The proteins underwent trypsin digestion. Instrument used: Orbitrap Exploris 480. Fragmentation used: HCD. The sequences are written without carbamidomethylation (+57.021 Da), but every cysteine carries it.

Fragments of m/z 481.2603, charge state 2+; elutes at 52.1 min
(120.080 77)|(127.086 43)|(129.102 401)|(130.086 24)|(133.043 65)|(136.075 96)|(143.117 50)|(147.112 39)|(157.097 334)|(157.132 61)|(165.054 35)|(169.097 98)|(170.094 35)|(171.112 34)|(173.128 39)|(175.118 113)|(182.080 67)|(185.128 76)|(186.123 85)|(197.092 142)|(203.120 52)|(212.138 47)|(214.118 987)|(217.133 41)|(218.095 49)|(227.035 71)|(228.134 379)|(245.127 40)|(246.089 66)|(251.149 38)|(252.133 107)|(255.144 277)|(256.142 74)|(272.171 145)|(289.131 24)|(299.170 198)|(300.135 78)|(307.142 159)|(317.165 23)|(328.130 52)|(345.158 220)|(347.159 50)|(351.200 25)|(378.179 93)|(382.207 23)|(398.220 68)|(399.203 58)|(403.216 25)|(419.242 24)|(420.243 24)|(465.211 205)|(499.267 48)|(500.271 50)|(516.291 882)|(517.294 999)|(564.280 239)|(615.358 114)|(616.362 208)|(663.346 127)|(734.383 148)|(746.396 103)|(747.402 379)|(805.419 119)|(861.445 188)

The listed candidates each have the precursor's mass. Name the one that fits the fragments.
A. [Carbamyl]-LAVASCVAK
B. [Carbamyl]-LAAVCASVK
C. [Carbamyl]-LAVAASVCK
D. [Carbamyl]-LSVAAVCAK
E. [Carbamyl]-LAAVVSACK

E

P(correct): 85%
Ion assignments: 147.112 [y1]; 307.142 [y2]; 378.179 [y3]; 465.211 [y4]; 564.280 [y5]; 663.346 [y6]; 734.383 [y7]; 805.419 [y8]; 403.216 [y8^2+]; 157.097 [b1]; 228.134 [b2]; 299.170 [b3]; 130.086 [y1-NH3]; 289.131 [y2-H2O]; 129.102 [a1]; 133.043 [imm C(cam)]